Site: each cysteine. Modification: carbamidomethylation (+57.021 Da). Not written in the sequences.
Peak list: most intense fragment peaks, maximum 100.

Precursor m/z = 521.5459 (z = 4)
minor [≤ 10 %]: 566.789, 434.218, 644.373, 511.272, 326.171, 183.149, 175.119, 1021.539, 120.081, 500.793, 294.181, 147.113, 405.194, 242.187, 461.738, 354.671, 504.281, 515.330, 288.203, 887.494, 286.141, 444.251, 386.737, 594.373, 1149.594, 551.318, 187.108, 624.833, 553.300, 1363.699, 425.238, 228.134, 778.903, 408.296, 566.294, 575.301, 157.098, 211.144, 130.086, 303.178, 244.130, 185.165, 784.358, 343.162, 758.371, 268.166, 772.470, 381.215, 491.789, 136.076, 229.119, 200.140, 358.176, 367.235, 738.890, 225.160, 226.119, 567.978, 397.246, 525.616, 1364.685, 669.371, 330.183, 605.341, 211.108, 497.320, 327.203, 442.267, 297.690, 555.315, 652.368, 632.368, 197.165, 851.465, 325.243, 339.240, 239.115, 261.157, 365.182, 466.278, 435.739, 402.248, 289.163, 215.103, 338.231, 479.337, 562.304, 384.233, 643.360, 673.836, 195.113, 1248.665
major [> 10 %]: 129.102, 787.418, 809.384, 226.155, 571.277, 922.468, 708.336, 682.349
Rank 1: [Carbamyl]-LKPKPIDVQVITHHMQR, probability 99%
Mods: carbamylation on the N-terminus
Calculated monoisotopic mass: 2082.1520 Da
Bonds covered: 15 of 16
Protein match: Actin-related protein 3 (ACTR3, P61158)
Species: Homo sapiens
Observed mass: 2082.154 Da
Peak annotations:
* 129.102 = a1
* 157.098 = b1
* 175.119 = y1
* 183.149 = internal-PI-CO
* 187.108 = internal-DV-CO
* 200.140 = internal-VQ-CO
* 211.144 = internal-PI
* 215.103 = internal-DV
* 226.155 = internal-KP
* 228.134 = internal-VQ
* 229.119 = internal-ID
* 239.115 = internal-TH
* 268.166 = b2-NH3
* 286.141 = y4++
* 303.178 = y2
* 326.171 = internal-PID
* 327.203 = internal-VQV
* 339.240 = internal-KPI
* 343.162 = internal-DVQ
* 354.671 = y5++
* 405.194 = y6++
* 425.238 = internal-PIDV
* 434.218 = y3
* 442.267 = internal-QVIT
* 461.738 = y7++
* 511.272 = y8++
* 551.318 = internal-PKPID
* 553.300 = internal-PIDVQ
* 566.294 = y9-H2O++
* 566.789 = y9-NH3++
* 567.978 = y14+++
* 571.277 = y4
* 575.301 = y9++
* 624.833 = y10++
* 652.368 = internal-PIDVQV
* 673.836 = y11-NH3++
* 682.349 = y11++
* 708.336 = y5
* 738.890 = y12++
* 778.903 = y13-NH3++
* 787.418 = y13++
* 809.384 = y6
* 851.465 = y14++
* 922.468 = y7
* 1021.539 = y8
* 1149.594 = y9
* 1248.665 = y10
* 1363.699 = y11

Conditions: The sample was taken from Homo sapiens. The digestion used trypsin. The technique used to fragment the peptides was HCD.